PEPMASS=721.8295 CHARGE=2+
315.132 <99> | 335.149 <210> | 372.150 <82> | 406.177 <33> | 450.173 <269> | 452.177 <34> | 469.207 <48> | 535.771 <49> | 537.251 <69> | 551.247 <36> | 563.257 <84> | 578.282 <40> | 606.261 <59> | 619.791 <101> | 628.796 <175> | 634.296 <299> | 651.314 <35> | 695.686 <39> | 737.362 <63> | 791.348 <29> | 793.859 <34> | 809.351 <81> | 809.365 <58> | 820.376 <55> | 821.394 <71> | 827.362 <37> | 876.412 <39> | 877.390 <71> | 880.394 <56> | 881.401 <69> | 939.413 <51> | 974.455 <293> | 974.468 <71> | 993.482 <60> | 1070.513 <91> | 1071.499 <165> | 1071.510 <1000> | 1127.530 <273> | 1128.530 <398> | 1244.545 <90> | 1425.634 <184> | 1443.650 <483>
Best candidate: ADQGPPGWAIN[Deamidated]C[Carbamidomethyl]R
Match confidence: almost certain, 99%
PTMs: deamidation on N11 and carbamidomethylation on C12; Explained intensity: 46%; Backbone bonds with an ion: 10 of 12; From protein: Minor capsid protein (A0A6M4B9U3)
Interpreted peaks: y10 at 1128.530, y5 at 634.296, y8 at 974.455, y3 at 450.173, y2 at 335.149, y11++ at 628.796, y9 at 1071.499, b3 at 315.132, y4 at 563.257, b4 at 372.150, b8 at 809.351, y7 at 877.390, b10 at 993.482, b7-NH3 at 606.261, b9 at 880.394, y6 at 820.376, b5 at 469.207, b5-NH3 at 452.177, b8-H2O at 791.348

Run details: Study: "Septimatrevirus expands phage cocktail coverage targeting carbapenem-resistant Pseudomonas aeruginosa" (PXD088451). The proteins were cleaved with trypsin. Source instrument: timsTOF HT.